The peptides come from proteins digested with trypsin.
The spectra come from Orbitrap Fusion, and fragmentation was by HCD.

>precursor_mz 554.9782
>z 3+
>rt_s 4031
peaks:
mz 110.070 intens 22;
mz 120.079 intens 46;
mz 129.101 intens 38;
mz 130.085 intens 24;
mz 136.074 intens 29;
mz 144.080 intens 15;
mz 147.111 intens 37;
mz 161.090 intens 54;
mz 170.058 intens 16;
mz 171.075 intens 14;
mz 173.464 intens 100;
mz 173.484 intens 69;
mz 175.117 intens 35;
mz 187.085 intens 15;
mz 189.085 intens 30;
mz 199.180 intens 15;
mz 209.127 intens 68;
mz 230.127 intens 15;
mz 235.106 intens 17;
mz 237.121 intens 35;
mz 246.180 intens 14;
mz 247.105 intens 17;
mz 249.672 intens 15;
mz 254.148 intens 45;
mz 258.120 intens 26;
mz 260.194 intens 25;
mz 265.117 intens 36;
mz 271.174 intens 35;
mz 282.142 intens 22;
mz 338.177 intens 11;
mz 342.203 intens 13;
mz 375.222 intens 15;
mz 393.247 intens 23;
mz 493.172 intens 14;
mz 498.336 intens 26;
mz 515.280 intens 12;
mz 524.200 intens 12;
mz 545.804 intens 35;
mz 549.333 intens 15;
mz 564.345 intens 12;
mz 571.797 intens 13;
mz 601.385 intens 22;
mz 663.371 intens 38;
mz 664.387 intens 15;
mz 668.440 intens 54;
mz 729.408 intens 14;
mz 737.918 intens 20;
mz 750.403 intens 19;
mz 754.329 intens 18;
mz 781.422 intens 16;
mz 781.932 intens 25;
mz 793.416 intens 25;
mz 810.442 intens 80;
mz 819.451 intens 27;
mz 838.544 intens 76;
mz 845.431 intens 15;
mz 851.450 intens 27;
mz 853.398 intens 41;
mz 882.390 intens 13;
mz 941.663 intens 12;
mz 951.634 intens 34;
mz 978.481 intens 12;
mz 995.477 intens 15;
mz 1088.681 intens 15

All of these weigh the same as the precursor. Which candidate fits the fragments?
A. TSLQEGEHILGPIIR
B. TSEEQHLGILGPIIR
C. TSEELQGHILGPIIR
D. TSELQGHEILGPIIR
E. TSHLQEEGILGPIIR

TSEEQHLGILGPIIR, candidate B. The b and y ions that match come to 8 for A, 11 for B, 8 for C, 8 for D and 9 for E.

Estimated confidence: confident, 99%
Ions assigned: 110.070 is imm(H), 161.090 is a2, 171.075 is b2-18, 175.117 is y1, 189.085 is b2, 249.672 is y4^2, 271.174 is y2-17, 498.336 is y4, 664.387 is y12-18^2, 668.440 is y6, 729.408 is y13-17^2, 737.918 is y13^2, 838.544 is y8, 882.390 is b8, 951.634 is y9, 995.477 is b9, 1088.681 is y10